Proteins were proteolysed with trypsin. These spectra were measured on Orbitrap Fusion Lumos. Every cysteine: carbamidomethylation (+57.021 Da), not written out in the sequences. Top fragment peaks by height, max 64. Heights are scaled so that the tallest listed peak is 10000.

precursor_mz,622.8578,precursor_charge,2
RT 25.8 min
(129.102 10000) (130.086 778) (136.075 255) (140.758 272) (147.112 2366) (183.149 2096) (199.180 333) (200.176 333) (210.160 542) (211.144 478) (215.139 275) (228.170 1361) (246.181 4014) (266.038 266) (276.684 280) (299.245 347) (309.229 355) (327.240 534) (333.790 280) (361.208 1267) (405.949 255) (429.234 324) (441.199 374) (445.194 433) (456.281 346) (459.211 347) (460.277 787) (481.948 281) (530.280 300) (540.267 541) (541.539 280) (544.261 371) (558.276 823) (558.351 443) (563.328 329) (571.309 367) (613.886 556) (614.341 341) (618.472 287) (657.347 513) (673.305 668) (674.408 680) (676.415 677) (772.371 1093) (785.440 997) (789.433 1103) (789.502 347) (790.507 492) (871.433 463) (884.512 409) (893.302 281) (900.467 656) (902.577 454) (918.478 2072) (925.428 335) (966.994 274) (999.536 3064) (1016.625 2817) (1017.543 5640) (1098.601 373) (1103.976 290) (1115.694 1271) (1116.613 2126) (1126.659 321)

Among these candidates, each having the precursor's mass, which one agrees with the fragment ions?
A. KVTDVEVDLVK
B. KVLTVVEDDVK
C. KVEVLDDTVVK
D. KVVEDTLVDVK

KVVEDTLVDVK, labeled D. How many b and y ions match? 7 for A, 9 for B, 10 for C and 17 for D.

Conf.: 0.99
Ions assigned: {"y1-H2O": 129.102, "y9": 1017.543, "y2": 246.181, "b9": 999.536, "y1": 147.112, "y10": 1116.613, "y8": 918.478, "b2": 228.170, "y3": 361.208, "y7": 789.433, "b7": 785.440, "y4": 460.277, "y1-NH3": 130.086, "y6": 674.408, "y8-H2O": 900.467, "b2-H2O": 210.160, "b3": 327.240, "b2-NH3": 211.144, "int. VEDT": 445.194, "b8": 884.512, "b10": 1098.601, "b5": 571.309, "b3-H2O": 309.229, "a3": 299.245, "int. EDTL": 459.211, "b4": 456.281, "parent-NH3^2+": 614.341, "a2": 200.176, "int. DTLV": 429.234, "int. TL": 215.139}